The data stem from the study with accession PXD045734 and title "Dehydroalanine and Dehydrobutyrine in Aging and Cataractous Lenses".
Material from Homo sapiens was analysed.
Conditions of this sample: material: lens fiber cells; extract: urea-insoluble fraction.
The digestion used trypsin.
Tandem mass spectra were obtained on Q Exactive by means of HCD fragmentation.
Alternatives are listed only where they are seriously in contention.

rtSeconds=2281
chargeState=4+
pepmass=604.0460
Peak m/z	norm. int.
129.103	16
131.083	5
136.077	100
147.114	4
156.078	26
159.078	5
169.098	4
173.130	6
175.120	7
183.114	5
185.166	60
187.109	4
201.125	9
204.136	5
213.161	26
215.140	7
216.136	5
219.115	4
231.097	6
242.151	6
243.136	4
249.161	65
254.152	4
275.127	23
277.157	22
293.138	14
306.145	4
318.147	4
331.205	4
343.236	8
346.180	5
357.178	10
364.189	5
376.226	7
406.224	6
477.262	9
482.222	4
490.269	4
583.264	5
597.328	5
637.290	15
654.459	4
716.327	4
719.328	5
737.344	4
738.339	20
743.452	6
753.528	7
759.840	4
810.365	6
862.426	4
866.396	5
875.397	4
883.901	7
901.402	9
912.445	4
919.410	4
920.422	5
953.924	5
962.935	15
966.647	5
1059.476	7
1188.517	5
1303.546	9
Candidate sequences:
* VLYLSAFTSKDEGTYTC(+57.02)ALHH	almost certain, 99%
Formula: C108H161N27O34S; Cleavages seen: 18 of 20; Protein: Thy-1 membrane glycoprotein (THY1, P04216); Taxon: Homo sapiens; Observed mass: 2412.155 Da
Fragment ions: 131.083 [internal SA-CO], 136.077 [y(3) 3+], 156.078 [y(1)], 159.078 [internal SA], 173.130 [internal LS-CO], 183.114 [internal LS-H2O], 185.166 [a(2)], 201.125 [internal LS], 213.161 [b(2)], 216.136 [internal SK], 219.115 [internal AF], 249.161 [internal LY-CO], 275.127 [y(2)-H2O], 277.157 [internal LY], 293.138 [y(2)], 306.145 [internal SAF], 346.180 [internal YLS-H2O], 364.189 [internal YLS], 376.226 [b(3)], 406.224 [y(3)], 477.262 [y(4)], 482.222 [internal C(+57.02)ALH], 637.290 [y(5)], 716.327 [y(12) 2+], 738.339 [y(6)], 759.840 [y(13) 2+], 810.365 [y(14) 2+], 883.901 [y(15) 2+], 901.402 [y(7)], 919.410 [y(16) 2+], 953.924 [y(17)-H2O 2+], 962.935 [y(17) 2+], 1059.476 [y(9)], 1188.517 [y(10)], 1303.546 [y(11)]